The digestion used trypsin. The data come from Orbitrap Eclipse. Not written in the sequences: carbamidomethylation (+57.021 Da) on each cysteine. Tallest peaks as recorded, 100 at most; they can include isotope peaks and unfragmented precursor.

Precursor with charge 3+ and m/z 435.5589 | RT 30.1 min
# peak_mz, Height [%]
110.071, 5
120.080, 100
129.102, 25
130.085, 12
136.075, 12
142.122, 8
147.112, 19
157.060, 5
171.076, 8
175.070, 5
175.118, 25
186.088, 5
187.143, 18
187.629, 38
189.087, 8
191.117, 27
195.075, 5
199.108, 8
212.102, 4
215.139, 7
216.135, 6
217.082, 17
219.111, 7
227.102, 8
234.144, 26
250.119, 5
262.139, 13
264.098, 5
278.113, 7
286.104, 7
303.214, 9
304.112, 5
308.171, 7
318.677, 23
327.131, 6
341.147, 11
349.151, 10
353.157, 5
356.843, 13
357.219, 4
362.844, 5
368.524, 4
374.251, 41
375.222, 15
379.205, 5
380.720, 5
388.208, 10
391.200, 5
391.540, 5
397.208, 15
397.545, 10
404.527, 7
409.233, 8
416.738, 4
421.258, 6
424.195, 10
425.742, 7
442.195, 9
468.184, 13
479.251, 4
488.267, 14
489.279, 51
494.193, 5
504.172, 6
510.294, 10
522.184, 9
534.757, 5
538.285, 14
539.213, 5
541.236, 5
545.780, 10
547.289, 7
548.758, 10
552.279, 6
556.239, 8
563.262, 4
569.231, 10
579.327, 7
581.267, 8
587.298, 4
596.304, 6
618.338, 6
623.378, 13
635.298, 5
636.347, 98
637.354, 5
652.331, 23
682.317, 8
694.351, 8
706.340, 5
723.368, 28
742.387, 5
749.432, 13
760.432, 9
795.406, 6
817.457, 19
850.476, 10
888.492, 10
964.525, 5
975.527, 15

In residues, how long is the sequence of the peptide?
11 residues in total.

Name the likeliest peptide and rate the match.
NPENTIFDAKR 0.99

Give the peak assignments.
175.118 y1; 303.214 y2; 374.251 y3; 187.629 y3^2+; 489.279 y4; 636.347 y5; 318.677 y5^2+; 749.432 y6; 375.222 y6^2+; 850.476 y7; 425.742 y7^2+; 964.525 y8; 547.289 y9^2+; 397.545 y10^3+; 212.102 b2; 341.147 b3; 556.239 b5; 357.219 y3-NH3; 618.338 y5-H2O; 416.738 y7-H2O^2+; 538.285 y9-H2O^2+; 587.298 y10-NH3^2+; 195.075 b2-NH3; 539.213 b5-NH3; 187.143 int. TI-CO; 199.108 int. PE-CO; 215.139 int. TI; 227.102 int. PE; 442.195 int. PENT; 120.080 imm F; 637.354 y5 iso1